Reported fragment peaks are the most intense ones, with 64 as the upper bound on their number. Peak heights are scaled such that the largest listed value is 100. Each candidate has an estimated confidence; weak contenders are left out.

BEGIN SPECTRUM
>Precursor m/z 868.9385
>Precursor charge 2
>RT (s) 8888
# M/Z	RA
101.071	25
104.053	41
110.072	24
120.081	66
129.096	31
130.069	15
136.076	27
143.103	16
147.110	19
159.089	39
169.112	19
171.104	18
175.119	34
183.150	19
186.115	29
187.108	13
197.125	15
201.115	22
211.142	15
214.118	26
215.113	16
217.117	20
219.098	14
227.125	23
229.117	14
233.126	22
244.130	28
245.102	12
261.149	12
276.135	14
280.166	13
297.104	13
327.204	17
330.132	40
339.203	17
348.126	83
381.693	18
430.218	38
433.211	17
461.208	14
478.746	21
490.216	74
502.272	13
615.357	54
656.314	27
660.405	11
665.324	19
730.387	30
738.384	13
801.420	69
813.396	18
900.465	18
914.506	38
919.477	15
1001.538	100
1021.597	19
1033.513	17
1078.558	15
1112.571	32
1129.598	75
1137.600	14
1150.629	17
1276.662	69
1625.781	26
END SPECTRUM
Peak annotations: 175.119 y1 +R, 502.272 y4 +NNV, 615.357 y5 +L, 730.387 y6 +D, 801.420 y7 +A, 914.506 y8 +L, 1001.538 y9 +S, 1129.598 y10 +Q, 1276.662 y11 +F, 348.126 b3 +MTD, 461.208 b4 +L, 1112.571 y10-NH3, 433.211 a4, 214.118 int NV, 229.117 int DL, 276.135 int FQ, 101.071 imm Q, 104.053 imm M, 120.081 imm F
Putative IDs:
1) MTDLFQSLADLNNVR | 0.99
Calculated mass: 1735.8563 Da
Bonds covered: 10 of 14
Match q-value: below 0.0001
Protein match: Utrophin (UTRN, A0A8V0XEV5)
Observed mass: 1735.862 Da
Order taken from the database: M1-D3, N12-V14

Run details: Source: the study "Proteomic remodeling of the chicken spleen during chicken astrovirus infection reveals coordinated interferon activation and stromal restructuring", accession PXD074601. The sample material stems from Gallus gallus. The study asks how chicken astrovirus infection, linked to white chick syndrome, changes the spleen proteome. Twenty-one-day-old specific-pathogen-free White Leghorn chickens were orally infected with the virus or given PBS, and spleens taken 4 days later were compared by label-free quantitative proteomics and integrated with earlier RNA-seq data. Sample details: strain: specific-pathogen-free White Leghorn; material: spleen; time: 4 days post-infection. Peptides were produced with trypsin as the protease. Acquired on Q Exactive.